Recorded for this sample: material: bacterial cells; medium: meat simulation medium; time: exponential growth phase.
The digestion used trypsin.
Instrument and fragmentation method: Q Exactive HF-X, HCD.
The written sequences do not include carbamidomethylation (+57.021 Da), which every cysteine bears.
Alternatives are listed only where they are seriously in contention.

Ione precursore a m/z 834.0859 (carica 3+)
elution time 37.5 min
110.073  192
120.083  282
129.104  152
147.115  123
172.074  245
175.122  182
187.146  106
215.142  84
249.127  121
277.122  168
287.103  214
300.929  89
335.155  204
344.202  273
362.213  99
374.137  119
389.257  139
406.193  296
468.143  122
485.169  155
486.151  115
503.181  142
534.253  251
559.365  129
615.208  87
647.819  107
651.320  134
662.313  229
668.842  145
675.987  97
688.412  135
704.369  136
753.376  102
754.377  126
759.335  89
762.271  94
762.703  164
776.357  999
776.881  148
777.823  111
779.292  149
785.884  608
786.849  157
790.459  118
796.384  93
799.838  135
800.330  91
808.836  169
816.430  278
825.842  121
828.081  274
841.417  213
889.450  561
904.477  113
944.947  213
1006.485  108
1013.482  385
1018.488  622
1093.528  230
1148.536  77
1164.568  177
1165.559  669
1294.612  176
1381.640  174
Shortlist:
1) LTFIHTQQTEHASSSEQLEASR | probable
Formula: C105H166N32O39
Monoisotopic mass: 2499.1990 Da
Precursor error: +14.7 ppm
Share of listed intensity explained: 25%
Bonds covered: 9 of 21
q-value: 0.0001
Protein: Chromosome partition protein Smc (smc, A0A2X0QQ28)
Species: Brochothrix thermosphacta
Peak annotations: 175.122 = y1 | 1006.485 = y9 | 1093.528 = y10 | 1164.568 = y11 | 651.320 = y12^2 | 944.947 = y17^2 | 1013.482 = y18^2 | 762.703 = y20^3 | 215.142 = b2 | 362.213 = b3 | 668.842 = b11^2 | 704.369 = b12^2 | 344.202 = b3-H2O | 187.146 = a2 | 828.081 = p-H2O^3 | 110.073 = immonium H | 120.083 = immonium F
Likely also present: NGDSEFEINQQACR/2 at m/z 834.37, with 172.074 = b2 | 287.103 = b3 | 335.155 = y2 | 374.137 = b4 | 406.193 = y3 | 503.181 = b5 | 534.253 = y4 | 662.313 = y5 | 776.357 = y6 | 779.292 = b7 | 889.450 = y7 | 1018.488 = y8 | 1165.559 = y9 | 1294.612 = y10 | 1381.640 = y11